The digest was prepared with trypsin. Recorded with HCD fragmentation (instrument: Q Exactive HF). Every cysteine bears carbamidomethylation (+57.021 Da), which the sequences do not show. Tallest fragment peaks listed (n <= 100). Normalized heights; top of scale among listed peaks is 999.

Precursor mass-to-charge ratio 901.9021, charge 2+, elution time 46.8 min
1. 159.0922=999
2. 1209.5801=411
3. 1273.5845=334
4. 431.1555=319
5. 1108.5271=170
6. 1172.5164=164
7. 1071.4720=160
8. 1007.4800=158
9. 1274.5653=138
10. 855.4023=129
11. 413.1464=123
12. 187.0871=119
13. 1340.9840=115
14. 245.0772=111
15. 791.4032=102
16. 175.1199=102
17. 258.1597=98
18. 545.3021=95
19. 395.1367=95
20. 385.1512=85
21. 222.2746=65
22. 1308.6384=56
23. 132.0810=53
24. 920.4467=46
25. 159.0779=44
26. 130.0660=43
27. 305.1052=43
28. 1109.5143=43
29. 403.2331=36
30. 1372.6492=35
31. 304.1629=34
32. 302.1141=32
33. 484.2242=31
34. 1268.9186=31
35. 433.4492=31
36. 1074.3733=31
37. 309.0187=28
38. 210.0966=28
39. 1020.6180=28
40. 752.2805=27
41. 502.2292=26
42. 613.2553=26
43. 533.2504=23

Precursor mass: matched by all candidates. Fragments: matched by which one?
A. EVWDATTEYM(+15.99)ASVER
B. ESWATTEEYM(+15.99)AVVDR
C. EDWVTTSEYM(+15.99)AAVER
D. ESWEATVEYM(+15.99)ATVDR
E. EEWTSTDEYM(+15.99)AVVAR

Option C.

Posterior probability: 0.99
Fragment matches: 175.1199 y1 | 304.1629 y2 | 403.2331 y3 | 545.3021 y5 | 855.4023 y7 | 1071.4720 y9 | 1172.5164 y10 | 1273.5845 y11 | 1372.6492 y12 | 245.0772 b2 | 431.1555 b3 | 791.4032 y7-CH4SO | 920.4467 y8-CH4SO | 1007.4800 y9-CH4SO | 1108.5271 y10-CH4SO | 1209.5801 y11-CH4SO | 1308.6384 y12-CH4SO | 413.1464 b3-H2O | 613.2553 b5-H2O | 302.1141 DW internal | 502.2292 DWVT internal | 159.0922 immonium W